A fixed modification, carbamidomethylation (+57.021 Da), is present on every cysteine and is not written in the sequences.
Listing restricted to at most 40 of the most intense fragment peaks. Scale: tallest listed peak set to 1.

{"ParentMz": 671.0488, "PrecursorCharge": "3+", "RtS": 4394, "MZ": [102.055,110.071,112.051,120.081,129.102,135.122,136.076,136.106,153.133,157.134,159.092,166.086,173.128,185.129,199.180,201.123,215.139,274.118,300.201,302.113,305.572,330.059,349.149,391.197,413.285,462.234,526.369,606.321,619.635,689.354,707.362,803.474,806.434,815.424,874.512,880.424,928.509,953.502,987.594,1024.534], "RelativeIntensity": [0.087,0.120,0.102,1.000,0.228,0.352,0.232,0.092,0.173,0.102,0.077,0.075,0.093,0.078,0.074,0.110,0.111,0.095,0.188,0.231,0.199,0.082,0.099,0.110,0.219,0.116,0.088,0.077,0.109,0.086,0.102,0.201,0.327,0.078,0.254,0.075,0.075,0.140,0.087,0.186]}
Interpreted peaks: 120.081 F immonium | 135.122 y1-H2O | 136.076 Y immonium | 136.106 y1-NH3 | 153.133 y1 | 157.134 int(AL-CO) | 173.128 int(TV-CO) | 185.129 int(AL) | 201.123 int(TV) | 300.201 y2 | 349.149 int(ANY) | 391.197 int(NYI) | 413.285 y3 | 462.234 int(LANY) | 526.369 y4 | 606.321 b5 | 689.354 b6-H2O | 707.362 b6 | 803.474 y6 | 806.434 b7 | 874.512 y7 | 953.502 b8 | 987.594 y8 | 1024.534 b9
Sequence: K(+6)LDQDTVFALANYILFK(+6), probability 0.99
Mods: a heavy SILAC label on K1 and a heavy SILAC label on K17; Error: +0.8 ppm; Intensity explained: 71%; Bonds covered: 11 of 16; Precursor neutral mass: 2010.125 Da

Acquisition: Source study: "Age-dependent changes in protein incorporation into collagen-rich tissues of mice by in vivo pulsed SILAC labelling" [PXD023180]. The sample originates from Mus musculus. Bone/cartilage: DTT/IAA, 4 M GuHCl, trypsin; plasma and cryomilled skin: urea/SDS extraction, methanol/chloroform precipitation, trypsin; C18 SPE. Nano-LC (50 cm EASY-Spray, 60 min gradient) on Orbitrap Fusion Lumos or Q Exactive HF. Recorded for this sample: treatment: pulsed SILAC heavy lysine diet. Proteolytic enzyme: trypsin. Fragmented using HCD.